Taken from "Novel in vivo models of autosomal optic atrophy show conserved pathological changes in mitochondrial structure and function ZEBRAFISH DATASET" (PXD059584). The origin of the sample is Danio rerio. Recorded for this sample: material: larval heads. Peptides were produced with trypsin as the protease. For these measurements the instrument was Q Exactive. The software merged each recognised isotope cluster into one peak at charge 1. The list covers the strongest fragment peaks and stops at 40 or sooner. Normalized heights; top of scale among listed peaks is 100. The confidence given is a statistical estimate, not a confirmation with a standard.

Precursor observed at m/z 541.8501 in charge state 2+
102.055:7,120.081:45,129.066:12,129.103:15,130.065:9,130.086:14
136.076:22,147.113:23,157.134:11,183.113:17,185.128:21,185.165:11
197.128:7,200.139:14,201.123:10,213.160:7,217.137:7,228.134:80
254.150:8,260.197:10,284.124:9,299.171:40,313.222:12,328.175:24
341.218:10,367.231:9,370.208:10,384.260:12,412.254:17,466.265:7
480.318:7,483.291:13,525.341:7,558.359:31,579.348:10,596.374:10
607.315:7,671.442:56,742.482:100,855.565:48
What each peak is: 742.482 (y7), 228.134 (b3), 671.442 (y6), 855.565 (y8), 299.171 (internal LAN), 558.359 (y5), 147.113 (y1), 185.128 (internal LA), 412.254 (b5), 129.103 (y1-H2O), 200.139 (a3), 130.086 (y1-NH3), 384.260 (a5), 313.222 (a4), 129.066 (b2), 185.165 (internal VL-CO), 157.134 (internal LA-CO), 341.218 (b4), 260.197 (y2), 370.208 (internal ALAN), 596.374 (b7), 525.341 (b6), 213.160 (internal VL)
Plausible peptides:
  AGVLALANLLK, 99%
PTMs: none | Calculated mass: 1081.6859 Da | Matched intensity: 72% | Cleavages seen: 8 of 10 | From protein: RNA transcription, translation and transport factor protein (rtraf, Q7ZUH1) | Residues: 130-140 | Observed mass: 1081.686 Da | Stretches of unproven order: A1-G2, N8-L9